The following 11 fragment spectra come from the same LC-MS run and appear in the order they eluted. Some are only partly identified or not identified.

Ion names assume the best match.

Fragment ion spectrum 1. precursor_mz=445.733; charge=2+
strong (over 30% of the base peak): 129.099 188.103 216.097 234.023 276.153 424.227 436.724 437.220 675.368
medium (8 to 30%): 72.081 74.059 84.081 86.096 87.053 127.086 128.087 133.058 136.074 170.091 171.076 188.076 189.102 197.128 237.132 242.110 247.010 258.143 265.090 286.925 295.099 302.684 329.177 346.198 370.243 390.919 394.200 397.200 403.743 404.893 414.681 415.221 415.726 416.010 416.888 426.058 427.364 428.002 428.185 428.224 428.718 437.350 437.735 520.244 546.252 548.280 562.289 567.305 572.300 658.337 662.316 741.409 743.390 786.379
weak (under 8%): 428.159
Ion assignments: 276.153 -> y2, 562.289 -> y4, 675.368 -> y5, 216.097 -> b2, 329.177 -> b3, 258.143 -> y2-H2O, 658.337 -> y5-NH3, 188.103 -> a2, 436.724 -> prec-H2O^2, 437.220 -> prec-NH3^2, 74.059 -> immonium T, 84.081 -> immonium K-NH3, 86.096 -> immonium L/I
Best match: NTIK[Carbamyl]DEK
Conf.: 0.80

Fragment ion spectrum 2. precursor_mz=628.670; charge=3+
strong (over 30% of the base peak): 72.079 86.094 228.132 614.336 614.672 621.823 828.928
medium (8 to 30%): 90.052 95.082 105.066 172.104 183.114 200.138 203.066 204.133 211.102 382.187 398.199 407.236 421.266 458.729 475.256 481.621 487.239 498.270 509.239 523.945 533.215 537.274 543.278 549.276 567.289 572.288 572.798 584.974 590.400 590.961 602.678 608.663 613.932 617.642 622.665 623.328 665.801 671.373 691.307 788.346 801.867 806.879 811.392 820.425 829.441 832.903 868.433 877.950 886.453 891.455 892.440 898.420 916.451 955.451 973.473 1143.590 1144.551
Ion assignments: 204.133 -> y2, 475.256 -> y4, 916.451 -> y9, 458.729 -> y9^2, 973.473 -> y10, 487.239 -> y10^2, 1143.590 -> y12, 572.288 -> y12^2, 621.823 -> y13^2, 671.373 -> y14^2, 523.945 -> y16^3, 828.928 -> y17^2, 228.132 -> b2, 543.278 -> b5, 898.420 -> y9-H2O, 955.451 -> y10-H2O, 820.425 -> y17-NH3^2, 200.138 -> a2, 622.665 -> prec-H2O^3, 72.079 -> immonium V, 86.094 -> immonium L/I
Best match: LNSGK[Carbamyl]VVAVGPGATDRDGK
Conf.: 0.40

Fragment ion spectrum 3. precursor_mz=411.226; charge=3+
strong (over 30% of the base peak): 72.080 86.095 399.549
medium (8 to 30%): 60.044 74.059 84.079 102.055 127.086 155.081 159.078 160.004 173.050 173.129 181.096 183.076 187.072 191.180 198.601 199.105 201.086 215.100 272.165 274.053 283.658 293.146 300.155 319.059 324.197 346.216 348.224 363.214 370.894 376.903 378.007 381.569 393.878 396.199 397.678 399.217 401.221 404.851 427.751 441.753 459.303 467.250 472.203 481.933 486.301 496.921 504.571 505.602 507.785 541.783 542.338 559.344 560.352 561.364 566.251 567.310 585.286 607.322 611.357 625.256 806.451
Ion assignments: 346.216 -> y2, 459.303 -> y3, 560.352 -> y4, 324.197 -> y5^2, 300.155 -> b3, 399.217 -> b4, 585.286 -> b6, 542.338 -> y4-H2O, 60.044 -> immonium S, 72.080 -> immonium V, 74.059 -> immonium T, 86.095 -> immonium L/I
Best match: IDAVDASTIK[Carbamyl]R
Conf.: 0.90
Elemental formula: C51H90N16O19 | Monoisotopic mass: 1230.6568 Da | Explained intensity: 29% | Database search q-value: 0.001

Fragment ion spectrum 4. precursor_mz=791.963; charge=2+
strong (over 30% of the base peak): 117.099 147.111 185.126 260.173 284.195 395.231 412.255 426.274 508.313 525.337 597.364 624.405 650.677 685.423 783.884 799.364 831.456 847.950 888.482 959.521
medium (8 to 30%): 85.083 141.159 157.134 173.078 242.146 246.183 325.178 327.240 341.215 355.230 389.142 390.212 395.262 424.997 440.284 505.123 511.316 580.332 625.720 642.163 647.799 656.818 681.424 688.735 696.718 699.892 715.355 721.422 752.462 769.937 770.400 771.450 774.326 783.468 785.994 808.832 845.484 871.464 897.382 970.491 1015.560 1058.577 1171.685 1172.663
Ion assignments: 147.111 -> y1, 246.183 -> y2, 831.456 -> y8, 888.482 -> y9, 959.521 -> y10, 1058.577 -> y11, 1171.685 -> y12, 699.892 -> y14^2, 185.126 -> b2, 284.195 -> b3, 412.255 -> b4, 525.337 -> b5, 624.405 -> b6, 752.462 -> b8, 871.464 -> y9-NH3, 395.231 -> b4-NH3, 508.313 -> b5-NH3, 157.134 -> a2, 783.468 -> prec-NH3^2, 341.215 -> VQL internal, 440.284 -> VQLV internal
Best match: LAVQLVAGGSGVK[Carbamyl]NVK
Conf.: 0.70
Close rivals: LAVQLVAGGSGVKNVK[Carbamyl] (prob. 0.15)
The fragments leave the site open.

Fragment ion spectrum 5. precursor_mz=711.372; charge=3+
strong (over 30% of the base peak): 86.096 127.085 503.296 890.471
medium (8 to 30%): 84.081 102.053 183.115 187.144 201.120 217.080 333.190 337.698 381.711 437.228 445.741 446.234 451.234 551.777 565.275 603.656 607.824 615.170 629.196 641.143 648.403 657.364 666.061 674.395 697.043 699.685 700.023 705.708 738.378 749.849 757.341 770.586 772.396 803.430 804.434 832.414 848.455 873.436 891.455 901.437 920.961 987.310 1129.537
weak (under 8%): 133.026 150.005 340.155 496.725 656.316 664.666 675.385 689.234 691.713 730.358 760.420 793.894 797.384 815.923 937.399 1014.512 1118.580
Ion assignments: 333.190 -> y3, 503.296 -> y5, 674.395 -> y6, 337.698 -> y6^2, 803.430 -> y7, 890.471 -> y8, 445.741 -> y8^2, 1118.580 -> y10, 772.396 -> b7, 901.437 -> b8, 1014.512 -> b9, 1129.537 -> b10, 565.275 -> b10^2, 657.364 -> y6-NH3, 873.436 -> y8-NH3, 437.228 -> y8-NH3^2, 607.824 -> y11-NH3^2, 891.455 -> b16-H2O^2, 705.708 -> prec-NH3^3, 217.080 -> SE internal, 86.096 -> immonium L/I, 102.053 -> immonium E
Best match: YTHSLGLELDLSEK[Carbamyl]GLGTR
Conf.: 0.90
Elemental formula: C92H150N26O32 | Monoisotopic mass: 2131.0909 Da | Explained intensity: 51% | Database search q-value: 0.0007

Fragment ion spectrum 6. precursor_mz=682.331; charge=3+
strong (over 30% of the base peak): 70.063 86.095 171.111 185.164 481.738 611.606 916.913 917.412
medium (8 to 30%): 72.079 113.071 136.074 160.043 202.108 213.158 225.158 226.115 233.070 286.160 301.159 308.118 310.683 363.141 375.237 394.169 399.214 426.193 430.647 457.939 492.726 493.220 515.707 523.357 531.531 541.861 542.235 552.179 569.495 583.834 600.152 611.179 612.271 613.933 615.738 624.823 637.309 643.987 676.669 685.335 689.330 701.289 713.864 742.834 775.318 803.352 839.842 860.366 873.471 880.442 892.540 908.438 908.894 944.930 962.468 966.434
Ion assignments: 962.468 -> y8, 481.738 -> y8^2, 775.318 -> y13^2, 860.366 -> y15^2, 916.913 -> y16^2, 611.606 -> y16^3, 213.158 -> b2, 185.164 -> a2, 86.095 -> immonium L/I, 136.074 -> immonium Y, 917.412 -> y16^2+i
Best match: IVIGLYGDDVPQTAENFR plus a potassium ion in place of a proton (+37.956 Da), site not determined
Conf.: 0.30

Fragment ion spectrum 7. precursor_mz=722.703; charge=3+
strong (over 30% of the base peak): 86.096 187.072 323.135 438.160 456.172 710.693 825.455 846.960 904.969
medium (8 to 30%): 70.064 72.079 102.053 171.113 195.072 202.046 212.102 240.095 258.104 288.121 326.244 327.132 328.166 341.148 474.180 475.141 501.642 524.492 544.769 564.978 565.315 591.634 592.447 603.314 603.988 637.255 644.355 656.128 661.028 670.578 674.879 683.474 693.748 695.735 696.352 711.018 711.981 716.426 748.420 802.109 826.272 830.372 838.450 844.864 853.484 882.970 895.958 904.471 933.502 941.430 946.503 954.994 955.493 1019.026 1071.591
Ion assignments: 716.426 -> y6, 853.484 -> y7, 1071.591 -> y9, 846.960 -> y14^2, 904.471 -> y15^2, 954.994 -> y16^2, 1019.026 -> y18^2, 187.072 -> b2, 258.104 -> b3, 474.180 -> b5, 838.450 -> y14-NH3^2, 895.958 -> y15-NH3^2, 240.095 -> b3-H2O, 341.148 -> b4-H2O, 456.172 -> b5-H2O, 70.064 -> immonium P, 72.079 -> immonium V, 86.096 -> immonium L/I, 955.493 -> y16^2+i
Best match: EGATDPTFIYFAHGLKEVK[Carbamyl]
Conf.: 0.35
Close rivals: EGATDPTFIYFAHGLK[Carbamyl]EVK (prob. 0.05)
The fragments leave the site open.

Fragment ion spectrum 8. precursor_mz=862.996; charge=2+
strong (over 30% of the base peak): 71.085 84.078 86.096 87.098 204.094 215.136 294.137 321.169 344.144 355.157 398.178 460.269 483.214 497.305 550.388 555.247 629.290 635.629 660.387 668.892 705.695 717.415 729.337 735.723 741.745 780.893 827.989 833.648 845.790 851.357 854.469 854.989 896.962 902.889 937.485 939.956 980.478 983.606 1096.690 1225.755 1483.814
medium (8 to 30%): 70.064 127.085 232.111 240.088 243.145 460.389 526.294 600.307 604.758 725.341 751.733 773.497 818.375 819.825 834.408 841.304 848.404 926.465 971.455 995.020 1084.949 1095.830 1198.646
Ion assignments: 460.269 -> y4, 660.387 -> y6, 983.606 -> y9, 1096.690 -> y10, 1225.755 -> y11, 243.145 -> b2, 629.290 -> b5, 668.892 -> y12-NH3^2, 355.157 -> b3-NH3, 483.214 -> b4-NH3, 725.341 -> b6-NH3, 854.469 -> prec-NH3^2, 70.064 -> immonium P, 86.096 -> immonium L/I
Best match: K[Carbamyl]AEQELPLILSAELK
Conf.: 0.40

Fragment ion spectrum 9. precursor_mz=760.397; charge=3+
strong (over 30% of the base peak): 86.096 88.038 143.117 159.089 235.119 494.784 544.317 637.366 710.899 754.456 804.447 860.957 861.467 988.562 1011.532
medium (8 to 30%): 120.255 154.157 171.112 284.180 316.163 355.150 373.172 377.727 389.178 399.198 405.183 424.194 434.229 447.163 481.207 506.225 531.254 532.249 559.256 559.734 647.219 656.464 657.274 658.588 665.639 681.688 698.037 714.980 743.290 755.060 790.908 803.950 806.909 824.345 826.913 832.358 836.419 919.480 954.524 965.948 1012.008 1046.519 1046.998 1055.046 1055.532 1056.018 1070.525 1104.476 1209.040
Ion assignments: 754.456 -> y8, 377.727 -> y8^2, 988.562 -> y10, 494.784 -> y10^2, 544.317 -> y11^2, 637.366 -> y12^2, 710.899 -> y13^2, 803.950 -> y15^2, 860.957 -> y16^2, 1011.532 -> y18^2, 1055.046 -> y19^2, 171.112 -> b2, 373.172 -> b4, 559.256 -> b5, 1046.519 -> y19-NH3^2, 743.290 -> b7-NH3, 143.117 -> a2, 531.254 -> a5, 235.119 -> PH internal, 86.096 -> immonium L/I, 88.038 -> immonium D, 159.089 -> immonium W
Best match: GISDWNSVFWVPHPGGAAILR
Conf.: 0.99
Elemental formula: C107H155N29O27 | Monoisotopic mass: 2278.1647 Da | Explained intensity: 52% | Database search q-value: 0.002

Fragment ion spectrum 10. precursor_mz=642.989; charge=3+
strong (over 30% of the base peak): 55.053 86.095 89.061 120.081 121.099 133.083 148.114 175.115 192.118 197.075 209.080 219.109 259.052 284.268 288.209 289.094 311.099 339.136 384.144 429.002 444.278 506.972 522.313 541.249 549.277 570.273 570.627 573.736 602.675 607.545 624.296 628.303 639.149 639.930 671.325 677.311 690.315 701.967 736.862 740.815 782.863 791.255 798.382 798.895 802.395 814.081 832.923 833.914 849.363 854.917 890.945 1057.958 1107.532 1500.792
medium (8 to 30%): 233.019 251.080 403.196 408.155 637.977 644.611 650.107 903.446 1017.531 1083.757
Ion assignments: 175.115 -> y1, 802.395 -> y7, 903.446 -> y8, 677.311 -> y12^2, 798.382 -> y14^2, 854.917 -> y15^2, 219.109 -> b2, 671.325 -> y6-NH3, 1107.532 -> b10-H2O, 86.095 -> immonium L/I, 120.081 -> immonium F
Best match: FALEIVEAITNEIGVDR plus a calcium ion in place of two protons (+37.947 Da), site not determined
Conf.: 0.40

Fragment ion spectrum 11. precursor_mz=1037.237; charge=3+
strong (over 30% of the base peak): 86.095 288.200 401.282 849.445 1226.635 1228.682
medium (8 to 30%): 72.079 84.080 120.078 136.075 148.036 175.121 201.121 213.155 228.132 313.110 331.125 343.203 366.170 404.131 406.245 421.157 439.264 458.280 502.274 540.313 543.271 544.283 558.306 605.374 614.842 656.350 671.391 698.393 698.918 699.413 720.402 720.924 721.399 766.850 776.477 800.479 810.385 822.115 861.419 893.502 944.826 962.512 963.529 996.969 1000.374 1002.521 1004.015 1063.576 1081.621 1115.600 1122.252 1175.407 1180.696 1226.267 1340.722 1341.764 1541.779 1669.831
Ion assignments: 175.121 -> y1, 288.200 -> y2, 401.282 -> y3, 605.374 -> y5, 720.402 -> y6, 849.445 -> y7, 962.512 -> y8, 1063.576 -> y9, 1226.635 -> y10, 1541.779 -> y13, 1669.831 -> y14, 699.413 -> b6, 1002.521 -> b9, 1115.600 -> b10, 558.306 -> b10^2, 1228.682 -> b11, 614.842 -> b11^2, 1341.764 -> b12, 671.391 -> b12^2, 720.924 -> b13^2, 439.264 -> b4-H2O, 228.132 -> VQ internal, 313.110 -> QSD-H2O internal, 331.125 -> QSD internal, 540.313 -> PVK[Carbamyl]AT internal, 72.079 -> immonium V, 86.095 -> immonium L/I, 120.078 -> immonium F, 136.075 -> immonium Y
Best match: FLPVK[Carbamyl]ATSDLLLVQSDLYTLEDGFIIR
Conf.: 0.65
Close rivals: [Carbamyl]-FLPVKATSDLLLVQSDLYTLEDGFIIR (prob. 0.15)
The fragments leave the site open.

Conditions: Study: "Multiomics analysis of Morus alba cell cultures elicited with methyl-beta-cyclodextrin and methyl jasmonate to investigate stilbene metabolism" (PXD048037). Organism(s): Morus alba. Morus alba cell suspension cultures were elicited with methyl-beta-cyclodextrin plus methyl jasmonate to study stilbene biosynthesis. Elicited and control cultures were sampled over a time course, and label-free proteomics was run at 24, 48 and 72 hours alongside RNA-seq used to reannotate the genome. Recorded for this sample: material: suspension culture cells; extract: total protein, phenol extraction, tryptic digest. The digestion used trypsin. The instrument in this experiment was 6550 iFunnel Q-TOF LC/MS; ions were fragmented by CID.